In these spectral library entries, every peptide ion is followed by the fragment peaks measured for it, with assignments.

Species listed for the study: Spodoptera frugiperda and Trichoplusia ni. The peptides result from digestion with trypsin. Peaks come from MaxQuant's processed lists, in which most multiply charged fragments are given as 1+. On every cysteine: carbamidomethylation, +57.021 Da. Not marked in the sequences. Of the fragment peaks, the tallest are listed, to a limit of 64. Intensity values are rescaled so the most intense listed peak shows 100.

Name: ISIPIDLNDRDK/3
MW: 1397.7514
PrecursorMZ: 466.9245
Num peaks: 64
110.072 10
120.081 43
129.102 32 y1-H2O
130.086 29 y1-NH3
133.061 6
136.076 8
143.118 15
147.113 51 y1
154.097 13
157.134 13
159.092 10
169.097 18
170.060 9
171.113 11
173.129 52 a2
175.119 12
182.093 22
183.114 12 b2-H2O
183.149 100
187.108 20
187.144 8
201.124 33 b2
211.144 31
215.103 16
235.107 6
260.197 16
262.118 10
263.102 6
278.154 7
290.146 7
295.177 9
326.172 37 internal PID
331.234 12
357.250 78
377.145 12
418.241 16 y3
425.226 5
456.319 7
494.756 5 y8^2
509.272 33
533.271 19 y4
540.247 7
570.361 6
630.287 5 y5-NH3
632.297 7
647.309 18 y5
652.319 14
656.339 14
717.434 20
729.313 5
743.375 6 y6-NH3
747.343 12
760.396 25 y6
761.412 17
817.442 6
818.444 39
832.457 22
857.411 7 y7-H2O
858.401 10 y7-NH3
875.422 79 y7
933.487 11
957.464 10
988.505 21 y8
1085.559 76 y9
Estimated confidence: 0.99